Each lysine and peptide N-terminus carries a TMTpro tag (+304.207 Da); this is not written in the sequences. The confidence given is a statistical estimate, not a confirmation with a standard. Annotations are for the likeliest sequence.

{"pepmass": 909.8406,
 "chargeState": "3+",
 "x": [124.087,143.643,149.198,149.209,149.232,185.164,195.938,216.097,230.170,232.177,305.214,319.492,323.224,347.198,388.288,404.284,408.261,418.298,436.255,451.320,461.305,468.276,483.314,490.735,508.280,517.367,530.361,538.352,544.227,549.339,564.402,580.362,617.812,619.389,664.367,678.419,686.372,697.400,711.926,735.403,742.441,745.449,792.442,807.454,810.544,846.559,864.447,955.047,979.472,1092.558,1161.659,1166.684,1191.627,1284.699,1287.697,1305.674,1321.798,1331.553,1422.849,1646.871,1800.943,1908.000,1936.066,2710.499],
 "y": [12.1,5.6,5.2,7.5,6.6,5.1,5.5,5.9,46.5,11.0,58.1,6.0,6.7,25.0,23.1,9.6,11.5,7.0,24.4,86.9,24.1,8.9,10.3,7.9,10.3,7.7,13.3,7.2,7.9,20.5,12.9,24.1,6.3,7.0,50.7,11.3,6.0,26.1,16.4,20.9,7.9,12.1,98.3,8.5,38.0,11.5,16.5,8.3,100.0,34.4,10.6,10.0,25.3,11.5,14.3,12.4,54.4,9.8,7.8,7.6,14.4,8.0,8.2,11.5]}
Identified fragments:
| m/z | ion |
|---|---|
| 451.320 | y1 |
| 580.362 | y2 |
| 792.442 | y4 |
| 1321.798 | y6 |
| 1422.849 | y7 |
| 711.926 | y7++ |
| 436.255 | b1 |
| 549.339 | b2 |
| 664.367 | b3 |
| 735.403 | b4 |
| 864.447 | b5 |
| 979.472 | b6 |
| 1092.558 | b7 |
| 1191.627 | b8 |
| 1305.674 | b9 |
| 1936.066 | b12 |
| 408.261 | a1 |
| 216.097 | internal NT |
| 530.361 | internal PK |
| 742.441 | internal PKPD |
| 745.449 | internal NTPK |
| 305.214 | tag ion |
ID: MLDAEDIVNTPKPDEK
Est. probability: 0.99
Matched intensity: 59%
Backbone bonds with an ion: 13 of 15
Source protein: Alpha-actinin-3 (Actn3, O88990)
Protein positions: 234-249
Species: Mus musculus
Neutral mass: 2726.500 Da
Stretches of unproven order: P11-K12, P13-D14

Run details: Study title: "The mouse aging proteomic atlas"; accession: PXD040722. Organism: Mus musculus. Sample conditions: strain: C57BL/6J; genotype: wild type; mixed in run: ages 6, 15, 24 and 30 months. Protein cleavage by trypsin. The instrument used was Orbitrap Fusion Lumos.